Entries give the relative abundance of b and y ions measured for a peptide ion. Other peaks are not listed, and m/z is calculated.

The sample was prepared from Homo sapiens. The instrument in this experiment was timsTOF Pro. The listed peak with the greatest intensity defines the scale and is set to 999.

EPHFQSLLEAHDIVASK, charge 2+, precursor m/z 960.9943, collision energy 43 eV
305.1819	329	y3
364.1616	370	b3
404.2504	684	y4
511.2299	821	b4
517.3344	739	y5
632.3614	452	y6
726.3206	315	b6
769.4203	287	y7
952.4887	999	b8
1282.7002	616	y12

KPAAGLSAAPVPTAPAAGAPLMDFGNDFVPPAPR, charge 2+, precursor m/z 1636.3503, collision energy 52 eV
272.1717	999	y2
537.3143	849	y5
538.3348	599	b6
696.4039	782	b8
767.4410	483	b9
783.4512	533	y7

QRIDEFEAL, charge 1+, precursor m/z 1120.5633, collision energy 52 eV
285.1670	373	b2
332.1816	149	y3
398.2510	865	b3
479.2500	999	y4
513.2780	865	b4
642.3206	984	b5
789.3890	686	b6
836.4036	611	y7
918.4316	656	b7
989.4687	626	b8
992.5048	388	y8

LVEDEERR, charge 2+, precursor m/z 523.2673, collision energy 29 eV
213.1598	999	b2
331.2201	270	y2
457.2293	539	b4
460.2627	651	y3
586.2719	112	b5
589.3052	258	y4
704.3322	584	y5
715.3145	281	b6
833.3748	696	y6
871.4156	292	b7
932.4432	135	y7

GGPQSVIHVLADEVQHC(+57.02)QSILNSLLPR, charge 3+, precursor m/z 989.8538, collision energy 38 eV
340.1616	360	b4
385.2558	360	y3
427.1936	622	b5
498.3398	786	y4
526.2620	197	b6
585.3719	393	y5
639.3461	835	b7
699.4148	164	y6
719.3852	819	y12 2+
776.4050	688	b8
783.4145	720	y13 2+
834.4286	410	b16 2+
875.4734	475	b9
897.4700	377	y15 2+
914.4440	344	b17 2+
978.4733	164	b18 2+
990.5020	655	y17 2+
1012.6149	459	y9
1047.0441	180	y18 2+
1096.5782	213	y19 2+
1140.6736	868	y10
1165.1077	999	y20 2+
1174.6215	590	b12
1221.6498	950	y21 2+
1271.1840	852	y22 2+

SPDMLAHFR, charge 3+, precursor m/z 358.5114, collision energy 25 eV
265.6453	608	y4 2+
300.1190	858	b3
322.1874	434	y2
431.1595	500	b4
459.2463	879	y3
530.2834	999	y4
643.3674	673	y5
774.4080	489	y6
889.4349	109	y7

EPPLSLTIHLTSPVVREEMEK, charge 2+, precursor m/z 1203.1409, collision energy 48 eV
324.1554	171	b3
524.2715	143	b5
536.2385	171	y4
637.3555	714	b6
738.4033	485	b7
851.4873	285	b8
1101.6302	143	b10
1116.5718	143	y9
1203.6038	999	y10
1304.6515	599	y11

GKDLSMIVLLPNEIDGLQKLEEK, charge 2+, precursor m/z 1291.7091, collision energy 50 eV
632.3073	403	b6
745.3913	480	b7
844.4597	211	b8
944.5411	384	y8
957.5438	999	b9
1070.6278	480	b10

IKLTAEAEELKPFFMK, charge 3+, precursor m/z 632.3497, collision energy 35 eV
242.1863	776	b2
355.2704	689	b3
399.2226	349	y6 2+
425.2217	485	y3
520.2859	359	y8 2+
572.2901	262	y4
584.8072	659	y9 2+
620.3257	388	y10 2+
669.3429	999	y5
684.8470	475	y11 2+
720.3656	854	y12 2+
727.4349	233	b7
770.8895	446	y13 2+
797.4379	582	y6
827.4315	679	y14 2+
856.4775	271	b8
910.5219	97	y7
1039.5645	136	y8
1168.6071	194	y9
1239.6442	97	y10

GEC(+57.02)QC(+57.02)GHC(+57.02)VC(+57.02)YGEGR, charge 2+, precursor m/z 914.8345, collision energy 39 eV
232.1404	298	y2
347.1020	285	b3
418.2045	688	y4
475.1606	986	b4
581.2678	999	y5
635.1912	311	b5
692.2126	571	b6
741.2985	688	y6
829.2716	143	b7
840.3669	337	y7
989.3022	130	b8
1000.3975	558	y8
1088.3706	324	b9
1137.4564	130	y9
1194.4779	143	y10
1248.4012	130	b10
1354.5085	156	y11

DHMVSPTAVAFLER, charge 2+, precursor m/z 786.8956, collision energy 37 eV
253.0931	460	b2
304.1616	349	y2
384.1336	904	b3
417.2456	634	y3
483.2020	159	b4
570.2341	999	b5
1003.5571	476	y9
1090.5891	650	y10
1189.6576	444	y11
1320.6980	380	y12

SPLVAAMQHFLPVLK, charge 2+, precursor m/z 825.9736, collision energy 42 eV
260.1969	431	y2
298.1761	410	b3
359.2653	111	y3
397.2445	628	b4
456.3181	999	y4
468.2816	397	b5
539.3188	414	b6
569.4021	427	y5
670.3593	192	b7
716.4705	461	y6
798.4178	380	b8
853.5294	192	y7
935.4767	47	b9
981.5880	363	y8
1082.5452	235	b10
1112.6285	201	y9
1183.6656	256	y10
1195.6293	115	b11
1254.7028	337	y11
1292.6820	158	b12
1353.7711	158	y12
1391.7504	188	b13

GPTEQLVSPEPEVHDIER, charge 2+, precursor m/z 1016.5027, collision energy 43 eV
256.1292	438	b3
304.1616	571	y2
385.1718	342	b4
417.2456	314	y3
513.2303	428	b5
532.2725	380	y4
626.3144	590	b6
669.3315	514	y5
725.3828	999	b7
768.3999	200	y6
812.4149	761	b8
994.4952	361	y8
1038.5103	533	b10
1220.5906	666	y10
1307.6227	200	y11
1363.6740	105	b13
1406.6910	257	y12

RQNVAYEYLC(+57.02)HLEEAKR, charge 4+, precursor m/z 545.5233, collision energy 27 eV
187.6292	187	y3 2+
285.1613	135	b5 2+
285.1670	40	b2
303.2139	44	y2
374.2510	103	y3
399.2099	999	b3
441.7432	310	y7 2+
498.2783	669	b4
503.2936	223	y4
521.7585	521	y8 2+
569.2880	199	b9 2+
569.3154	975	b5
578.3006	370	y9 2+
632.3362	183	y5
659.8323	434	y10 2+
717.8328	127	b11 2+
724.3536	223	y11 2+
732.3787	283	b6
745.4203	247	y6
805.8852	458	y12 2+
841.4037	279	y13 2+
861.4213	163	b7
882.4792	139	y7
1024.4846	44	b8
1042.5099	159	y8
1155.5939	96	y9
1318.6572	88	y10